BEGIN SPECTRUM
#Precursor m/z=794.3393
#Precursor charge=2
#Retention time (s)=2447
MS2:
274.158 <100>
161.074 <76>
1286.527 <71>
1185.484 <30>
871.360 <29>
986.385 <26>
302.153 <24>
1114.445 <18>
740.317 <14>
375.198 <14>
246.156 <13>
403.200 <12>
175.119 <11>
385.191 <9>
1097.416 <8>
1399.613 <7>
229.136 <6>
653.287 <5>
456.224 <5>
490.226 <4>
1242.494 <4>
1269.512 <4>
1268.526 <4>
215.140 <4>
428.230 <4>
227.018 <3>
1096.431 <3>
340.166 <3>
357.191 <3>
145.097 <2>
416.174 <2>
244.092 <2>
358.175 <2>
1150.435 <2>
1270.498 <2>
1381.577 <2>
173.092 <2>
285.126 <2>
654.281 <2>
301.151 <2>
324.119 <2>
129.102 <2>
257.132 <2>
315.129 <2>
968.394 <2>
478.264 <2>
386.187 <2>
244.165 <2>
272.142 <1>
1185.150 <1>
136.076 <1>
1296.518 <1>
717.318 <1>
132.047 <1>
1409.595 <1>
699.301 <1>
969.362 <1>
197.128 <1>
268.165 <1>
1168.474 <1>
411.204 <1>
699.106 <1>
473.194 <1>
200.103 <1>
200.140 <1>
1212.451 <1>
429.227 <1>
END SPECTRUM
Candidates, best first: {"[+57.0215]-MLTAQDMSYDEAR": "85%", "something unlisted": "15%"}
Theoretical neutral mass: 1586.6705 Da | Precursor mass error: -4.1 ppm | Explained intensity: 90% | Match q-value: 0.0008 | Organism: Homo sapiens | Residues the ladder does not order: none
Identified fragments:
136.076: Imm-Y
145.097: internal TA-CO
161.074: a1
173.092: internal TA
175.119: y1
197.128: internal LT-H2O
200.103: internal AQ
215.140: internal LT
244.092: internal QD
246.156: y2
274.158: a2
301.151: internal TAQ
302.153: b2
315.129: internal AQD
357.191: y3-H2O
358.175: y3-NH3
375.198: y3
385.191: b3-H2O
403.200: b3
416.174: internal TAQD
456.224: b4-H2O
473.194: y4-NH3
490.226: y4
653.287: y5
717.318: b6
740.317: y6
871.360: y7
969.362: y8-NH3
986.385: y8
1096.431: y9-H2O
1097.416: y9-NH3
1114.445: y9
1185.484: y10
1268.526: y11-H2O
1269.512: y11-NH3
1286.527: y11
1399.613: y12

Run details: Sampled organism(s): Homo sapiens. Experimental condition: strain: HepG2-NTCP-K7; material: cell extract; time: 5 min; extract: streptavidin bead pull-down, urea elution. The peptides come from proteins digested with trypsin. Precursors were fragmented using HCD; instrument: Orbitrap Exploris 480.